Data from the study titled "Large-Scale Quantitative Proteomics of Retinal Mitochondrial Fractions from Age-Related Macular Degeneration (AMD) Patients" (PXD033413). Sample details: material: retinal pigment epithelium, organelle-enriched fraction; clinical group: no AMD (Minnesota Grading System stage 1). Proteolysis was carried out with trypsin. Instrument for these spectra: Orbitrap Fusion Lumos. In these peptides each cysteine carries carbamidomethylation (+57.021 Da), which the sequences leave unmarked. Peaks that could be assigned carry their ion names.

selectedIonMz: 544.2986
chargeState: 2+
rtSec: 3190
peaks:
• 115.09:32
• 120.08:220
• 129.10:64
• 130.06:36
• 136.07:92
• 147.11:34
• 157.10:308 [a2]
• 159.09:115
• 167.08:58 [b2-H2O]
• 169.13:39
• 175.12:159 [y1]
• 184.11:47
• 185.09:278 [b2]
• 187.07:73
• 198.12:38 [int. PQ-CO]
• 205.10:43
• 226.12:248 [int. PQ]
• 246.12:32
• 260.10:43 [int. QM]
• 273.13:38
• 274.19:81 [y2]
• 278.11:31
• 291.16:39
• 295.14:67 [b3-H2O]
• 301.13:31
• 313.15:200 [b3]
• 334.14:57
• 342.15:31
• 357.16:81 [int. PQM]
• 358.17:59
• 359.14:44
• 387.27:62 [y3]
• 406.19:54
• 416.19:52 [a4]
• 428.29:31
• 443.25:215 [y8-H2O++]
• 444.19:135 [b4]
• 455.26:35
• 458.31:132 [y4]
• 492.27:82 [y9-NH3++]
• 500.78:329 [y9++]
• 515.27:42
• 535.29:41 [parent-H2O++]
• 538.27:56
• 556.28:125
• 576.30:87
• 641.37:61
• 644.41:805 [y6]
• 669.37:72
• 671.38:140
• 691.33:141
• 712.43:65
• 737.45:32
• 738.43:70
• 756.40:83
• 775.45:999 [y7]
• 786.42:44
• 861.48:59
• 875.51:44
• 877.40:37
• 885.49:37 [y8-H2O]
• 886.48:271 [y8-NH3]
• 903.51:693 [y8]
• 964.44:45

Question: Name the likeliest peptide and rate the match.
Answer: SPQMVSAIVR
Estimated confidence: high
Also possible: none
Probably co-isolated: NRPTSISWDGLDSGK, charge 3, m/z 544.94; its peaks: y1 147.11, y3 291.16, y4 406.19, b5 556.28, y6 576.30, b6 669.37, y7 691.33, b7 756.40, y8 877.40, y9 964.44